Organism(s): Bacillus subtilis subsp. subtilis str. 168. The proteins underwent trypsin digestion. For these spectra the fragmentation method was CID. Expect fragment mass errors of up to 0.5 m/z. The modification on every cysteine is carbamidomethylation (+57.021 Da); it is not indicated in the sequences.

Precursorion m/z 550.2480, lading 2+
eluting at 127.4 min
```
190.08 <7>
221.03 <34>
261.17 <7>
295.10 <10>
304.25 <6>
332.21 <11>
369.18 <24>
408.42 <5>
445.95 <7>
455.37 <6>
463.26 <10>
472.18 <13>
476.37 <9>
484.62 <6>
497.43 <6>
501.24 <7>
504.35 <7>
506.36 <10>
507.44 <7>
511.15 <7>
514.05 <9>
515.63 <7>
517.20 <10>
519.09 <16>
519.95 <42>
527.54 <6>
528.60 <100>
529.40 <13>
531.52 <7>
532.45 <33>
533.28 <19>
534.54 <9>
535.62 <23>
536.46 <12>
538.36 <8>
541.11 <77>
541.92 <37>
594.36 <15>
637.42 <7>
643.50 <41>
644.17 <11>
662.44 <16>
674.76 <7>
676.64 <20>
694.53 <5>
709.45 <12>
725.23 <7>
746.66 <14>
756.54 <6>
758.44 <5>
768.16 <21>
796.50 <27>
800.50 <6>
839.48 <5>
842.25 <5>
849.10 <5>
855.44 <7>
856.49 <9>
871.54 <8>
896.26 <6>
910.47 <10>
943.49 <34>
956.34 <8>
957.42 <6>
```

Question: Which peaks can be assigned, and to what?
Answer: 541.11 = parent-18^2 | 943.49 = y_8 | 796.50 = y_7 | 594.36 = y_5 | 472.18 = y_8^2 | 709.45 = y_6 | 332.21 = y_3 | 463.26 = y_4 | 506.36 = b_4 | 637.42 = b_5 | 304.25 = b_2 | 896.26 = b_7

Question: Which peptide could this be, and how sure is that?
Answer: [Carbamyl]-IFSDMMQGK
Probability: 0.85
Other possibilities: -

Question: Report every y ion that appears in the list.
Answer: y3, y4, y5, y6, y7 and y8.

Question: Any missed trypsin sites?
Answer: No, none.

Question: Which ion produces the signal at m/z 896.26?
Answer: Ion b_7 is the peak at m/z 896.26: the first 7 residues (IFSDMMQ), charge 1+.